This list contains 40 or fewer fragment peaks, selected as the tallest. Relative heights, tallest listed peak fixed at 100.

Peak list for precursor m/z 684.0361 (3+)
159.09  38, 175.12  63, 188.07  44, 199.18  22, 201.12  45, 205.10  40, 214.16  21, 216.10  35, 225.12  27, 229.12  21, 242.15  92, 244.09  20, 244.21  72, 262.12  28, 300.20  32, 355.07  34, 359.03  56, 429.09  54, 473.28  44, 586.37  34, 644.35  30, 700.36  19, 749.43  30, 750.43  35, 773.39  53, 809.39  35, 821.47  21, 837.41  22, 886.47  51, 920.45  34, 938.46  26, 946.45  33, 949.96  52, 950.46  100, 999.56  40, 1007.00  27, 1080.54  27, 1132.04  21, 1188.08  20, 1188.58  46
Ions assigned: 175.12 is y1 +R, 644.35 is y5, 773.39 is y6 +E, 886.47 is y7 +I, 999.56 is y8 +L, 201.12 is b2 +SL, 837.41 is b7, 938.46 is b8 +T, 920.45 is b8-H2O
Suggested sequence: SLEHELQTILIENQNLR
Match confidence: 99%
Chemical formula: C88H148N26O30; Mass error: +0.5 ppm; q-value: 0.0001; Taxon: Entamoeba histolytica; Order not fixed by the main ion series: S1-L2, E3-Q7, N13-L16

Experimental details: The origin of the sample is Entamoeba histolytica HM-1:IMSS. Experimental condition: strain: HM-1:IMSS; material: trophozoites; genotype: empty vector (pEhEx-HA mock); treatment: DSP crosslinking; medium: BIS medium; extract: anti-HA co-immunoprecipitation eluate. The digesting enzyme was trypsin. MS used: Orbitrap Fusion Lumos.